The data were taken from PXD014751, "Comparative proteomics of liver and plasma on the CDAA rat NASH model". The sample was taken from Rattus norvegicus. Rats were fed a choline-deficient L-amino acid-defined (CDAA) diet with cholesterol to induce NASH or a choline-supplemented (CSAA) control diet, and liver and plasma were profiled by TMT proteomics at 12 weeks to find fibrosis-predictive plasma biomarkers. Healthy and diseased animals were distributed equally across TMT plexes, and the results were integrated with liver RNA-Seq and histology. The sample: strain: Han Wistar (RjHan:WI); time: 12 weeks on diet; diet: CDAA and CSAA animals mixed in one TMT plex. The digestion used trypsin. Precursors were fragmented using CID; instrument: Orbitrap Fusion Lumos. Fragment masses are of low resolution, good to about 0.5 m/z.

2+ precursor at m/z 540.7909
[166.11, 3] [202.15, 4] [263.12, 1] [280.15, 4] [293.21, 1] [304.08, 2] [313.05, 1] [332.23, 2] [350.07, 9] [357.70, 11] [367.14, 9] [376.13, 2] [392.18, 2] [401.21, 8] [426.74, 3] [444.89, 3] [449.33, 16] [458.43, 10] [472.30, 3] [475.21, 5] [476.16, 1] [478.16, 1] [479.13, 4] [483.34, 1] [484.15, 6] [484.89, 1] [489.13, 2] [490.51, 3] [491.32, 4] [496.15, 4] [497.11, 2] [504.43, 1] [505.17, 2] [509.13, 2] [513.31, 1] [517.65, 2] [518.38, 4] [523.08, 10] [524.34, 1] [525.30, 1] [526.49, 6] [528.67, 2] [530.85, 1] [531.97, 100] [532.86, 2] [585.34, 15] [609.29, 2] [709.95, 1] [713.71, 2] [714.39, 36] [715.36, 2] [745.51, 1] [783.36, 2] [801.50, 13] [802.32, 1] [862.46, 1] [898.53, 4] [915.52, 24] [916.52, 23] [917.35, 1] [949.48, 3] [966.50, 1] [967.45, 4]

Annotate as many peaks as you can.
y1 = 166.11, y2 = 280.15, y3-NH3 = 350.07, y3 = 367.14, b2 = 472.30, y4-NH3 = 479.13, y4 = 496.15, parent-H2O++ = 531.97, b3 = 585.34, b4 = 714.39, b4 M+1 = 715.36, b5 = 801.50, b5 M+1 = 802.32, b6-NH3 = 898.53, b6 = 915.52

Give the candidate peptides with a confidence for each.
#1 [TMT6plex]-ELLESNF (99%)